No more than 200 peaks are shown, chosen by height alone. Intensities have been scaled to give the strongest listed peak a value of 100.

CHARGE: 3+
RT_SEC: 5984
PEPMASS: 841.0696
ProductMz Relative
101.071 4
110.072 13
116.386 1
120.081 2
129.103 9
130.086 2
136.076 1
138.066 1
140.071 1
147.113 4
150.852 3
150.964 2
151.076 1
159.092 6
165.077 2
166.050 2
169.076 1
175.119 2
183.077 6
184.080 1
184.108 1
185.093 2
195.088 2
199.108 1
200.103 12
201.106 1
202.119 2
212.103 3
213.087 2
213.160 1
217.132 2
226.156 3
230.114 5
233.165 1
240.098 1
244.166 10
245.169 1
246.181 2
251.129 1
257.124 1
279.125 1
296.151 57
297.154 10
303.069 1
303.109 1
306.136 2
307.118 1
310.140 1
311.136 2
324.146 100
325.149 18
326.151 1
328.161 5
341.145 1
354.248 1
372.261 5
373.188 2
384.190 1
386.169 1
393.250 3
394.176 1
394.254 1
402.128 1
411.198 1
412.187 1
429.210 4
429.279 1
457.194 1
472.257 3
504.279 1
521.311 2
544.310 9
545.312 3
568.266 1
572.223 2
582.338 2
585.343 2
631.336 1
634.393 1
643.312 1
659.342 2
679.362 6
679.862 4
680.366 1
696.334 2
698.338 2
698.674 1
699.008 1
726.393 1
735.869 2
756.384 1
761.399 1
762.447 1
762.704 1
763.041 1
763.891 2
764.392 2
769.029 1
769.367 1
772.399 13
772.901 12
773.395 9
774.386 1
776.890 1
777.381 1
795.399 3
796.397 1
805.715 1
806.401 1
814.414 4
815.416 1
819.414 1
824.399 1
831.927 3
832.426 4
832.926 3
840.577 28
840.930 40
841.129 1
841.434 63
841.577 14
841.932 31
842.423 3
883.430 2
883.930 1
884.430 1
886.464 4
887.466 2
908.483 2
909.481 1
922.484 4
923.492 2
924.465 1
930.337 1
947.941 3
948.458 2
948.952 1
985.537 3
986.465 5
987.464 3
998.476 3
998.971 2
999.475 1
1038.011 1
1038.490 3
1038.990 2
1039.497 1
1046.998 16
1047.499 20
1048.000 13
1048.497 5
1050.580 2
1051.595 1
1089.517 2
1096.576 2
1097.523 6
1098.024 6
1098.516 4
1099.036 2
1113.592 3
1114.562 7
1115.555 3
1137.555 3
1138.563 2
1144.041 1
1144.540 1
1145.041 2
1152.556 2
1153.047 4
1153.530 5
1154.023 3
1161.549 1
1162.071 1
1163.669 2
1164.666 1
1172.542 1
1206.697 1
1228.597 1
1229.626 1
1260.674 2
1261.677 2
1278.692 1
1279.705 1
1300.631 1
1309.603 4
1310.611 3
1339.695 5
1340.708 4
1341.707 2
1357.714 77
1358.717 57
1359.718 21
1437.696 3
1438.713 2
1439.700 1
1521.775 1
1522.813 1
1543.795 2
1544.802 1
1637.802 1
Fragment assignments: {"1047.499": "y17^2 iso1", "1046.998": "y17^2", "1048.000": "y17^2 iso2", "200.103": "b2", "129.103": "y1-H2O", "183.077": "b2-NH3", "1097.523": "y18^2", "1098.024": "y18^2 iso1", "328.161": "b3", "1048.497": "y17^2 iso3", "147.113": "y1", "429.210": "b4", "1153.047": "y19-NH3^2", "101.071": "Q immonium", "1098.516": "y18^2 iso2", "922.484": "y7", "1038.490": "y17-NH3^2", "998.476": "y16^2", "393.250": "y3", "947.941": "y15^2", "1038.990": "y17-NH3^2 iso1", "998.971": "y16^2 iso1", "246.181": "y2", "1260.674": "y10-H2O", "923.492": "y7 iso1", "1261.677": "y10-H2O iso1", "311.136": "b3-NH3", "1050.580": "y8", "120.081": "F immonium", "1163.669": "y9", "883.430": "y14^2", "582.338": "y9^2", "521.311": "y4", "130.086": "y1-NH3", "1152.556": "y19-H2O^2", "1039.497": "y17-NH3^2 iso2", "999.475": "y16^2 iso2", "1521.775": "y12", "762.447": "y6", "1161.549": "y19^2", "1164.666": "y9 iso1", "883.930": "y14^2 iso1", "634.393": "y5", "1278.692": "y10", "411.198": "b4-H2O", "412.187": "b4-NH3", "884.430": "y14^2 iso2", "1279.705": "y10 iso1", "201.106": "b2 iso1", "394.254": "y3 iso1", "631.336": "y10-NH3^2", "184.080": "b2-NH3 iso1", "504.279": "y4-NH3", "761.399": "y12^2"}
Sequences that fit:
1. AQQTPTEEDNEDLKC(+57.02)QLQFVK | confident
Calculated monoisotopic mass: 2520.1802 Da
Bonds covered: 17 of 20
Protein match: Microtubule cross-linking factor 3 (MTCL3, Q5TF21)
Protein positions: 513-533
Protein's organism: Homo sapiens
Neutral mass: 2520.187 Da

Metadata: Material from Homo sapiens was analysed. Sample conditions: material: brain tissue; clinical group: idiopathic Parkinson's disease. Protein digestion was performed with trypsin. Spectra were acquired by HCD fragmentation; the instrument was Q Exactive HF.